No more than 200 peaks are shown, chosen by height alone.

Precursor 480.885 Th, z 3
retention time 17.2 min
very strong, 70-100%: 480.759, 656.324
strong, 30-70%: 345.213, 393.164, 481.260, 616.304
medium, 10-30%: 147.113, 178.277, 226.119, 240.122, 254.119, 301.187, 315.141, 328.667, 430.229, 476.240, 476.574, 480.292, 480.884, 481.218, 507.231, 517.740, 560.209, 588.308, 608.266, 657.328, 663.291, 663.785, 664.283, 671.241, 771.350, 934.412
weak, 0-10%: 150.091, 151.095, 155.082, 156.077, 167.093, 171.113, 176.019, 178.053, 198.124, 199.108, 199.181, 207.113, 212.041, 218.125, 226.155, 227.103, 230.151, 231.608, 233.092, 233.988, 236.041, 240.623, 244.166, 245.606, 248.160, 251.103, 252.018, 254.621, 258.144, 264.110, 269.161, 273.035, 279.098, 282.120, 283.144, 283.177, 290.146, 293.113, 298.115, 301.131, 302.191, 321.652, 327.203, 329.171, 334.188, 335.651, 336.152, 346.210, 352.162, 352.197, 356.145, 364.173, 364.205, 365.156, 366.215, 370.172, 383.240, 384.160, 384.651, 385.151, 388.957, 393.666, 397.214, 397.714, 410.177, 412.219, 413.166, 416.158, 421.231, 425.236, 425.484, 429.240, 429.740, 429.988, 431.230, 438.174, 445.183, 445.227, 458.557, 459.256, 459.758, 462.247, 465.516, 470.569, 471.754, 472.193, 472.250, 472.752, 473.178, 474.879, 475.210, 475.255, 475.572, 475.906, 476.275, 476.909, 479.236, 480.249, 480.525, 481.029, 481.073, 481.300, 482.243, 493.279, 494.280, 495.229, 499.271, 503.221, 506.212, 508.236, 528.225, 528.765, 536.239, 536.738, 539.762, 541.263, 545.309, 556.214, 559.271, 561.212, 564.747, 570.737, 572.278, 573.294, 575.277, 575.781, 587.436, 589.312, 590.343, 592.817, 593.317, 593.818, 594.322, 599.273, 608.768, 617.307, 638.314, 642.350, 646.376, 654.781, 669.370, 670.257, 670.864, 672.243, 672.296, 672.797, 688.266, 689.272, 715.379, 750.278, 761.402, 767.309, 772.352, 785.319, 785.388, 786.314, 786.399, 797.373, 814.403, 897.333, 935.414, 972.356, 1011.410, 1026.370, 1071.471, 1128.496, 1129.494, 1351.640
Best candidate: PQSGHYDPEEGPK - firm, 99%
Formula: C62H89N17O23
Share of listed intensity explained: 48%
Bonds covered: 12 of 12
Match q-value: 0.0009
Protein: Meiosis-specific coiled-coil domain-containing protein MEIOC (MEIOC, A2RUB1)
Residues: 612-624
Species: Homo sapiens
Measured neutral mass: 1439.633 Da
Peak labels: y1 = 147.113; y2 = 244.166; y3 = 301.187; y4 = 430.229; y5 = 559.271; y6 = 656.324; y6(2+) = 328.667; y7 = 771.350; y8 = 934.412; y9 = 1071.471; y9(2+) = 536.239; y10 = 1128.496; y10(2+) = 564.747; y11(2+) = 608.266; y12(2+) = 672.296; b2 = 226.119; b4 = 370.172; b5 = 507.231; b5(2+) = 254.119; b6(2+) = 335.651; b7 = 785.319; b7(2+) = 393.164; b9 = 1011.410; b9(2+) = 506.212; b10(2+) = 570.737; y2-H2O = 226.155; y3-H2O = 283.177; y4-H2O = 412.219; y5-H2O = 541.263; y6-H2O = 638.314; y12-H2O(2+) = 663.291; y12-NH3(2+) = 663.785; b4-H2O = 352.162; b5-NH3(2+) = 245.606; b7-H2O = 767.309; b7-H2O(2+) = 384.160; b7-NH3(2+) = 384.651; a2 = 198.124; a5 = 479.236; parent-H2O(3+) = 474.879; parent-NH3(3+) = 475.210; parent(3+) = 480.884; internal-GP = 155.082; internal-PE-CO = 199.108; internal-PE = 227.103; internal-YD-CO = 251.103; internal-SGH-H2O = 264.110; internal-YD = 279.098; internal-SGH = 282.120; internal-HY = 301.131; internal-PEE = 356.145; internal-QSGH = 410.177; internal-PEEG = 413.166; internal-HYD = 416.158; internal-SGHY = 445.183; internal-GHYD = 473.178; b5(2+) M+1 = 254.621; y3 M+1 = 302.191; y6(2+) M+1 = 329.171; b7-NH3(2+) M+1 = 385.151; b7(2+) M+1 = 393.666; y4 M+1 = 431.230; parent(3+) M+1 = 481.218; b5 M+1 = 508.236; y9(2+) M+1 = 536.738; y11(2+) M+1 = 608.768; y6 M+1 = 657.328; y12-NH3(2+) M+1 = 664.283; y12(2+) M+1 = 672.797; y7 M+1 = 772.352; y8 M+1 = 935.414; y10 M+1 = 1129.494

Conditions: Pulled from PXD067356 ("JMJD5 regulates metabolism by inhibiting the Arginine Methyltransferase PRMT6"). Organisms in this study: Homo sapiens and Mus musculus. For digestion, trypsin was used. Peptides were fragmented with HCD and the spectra were recorded on Orbitrap Fusion Lumos.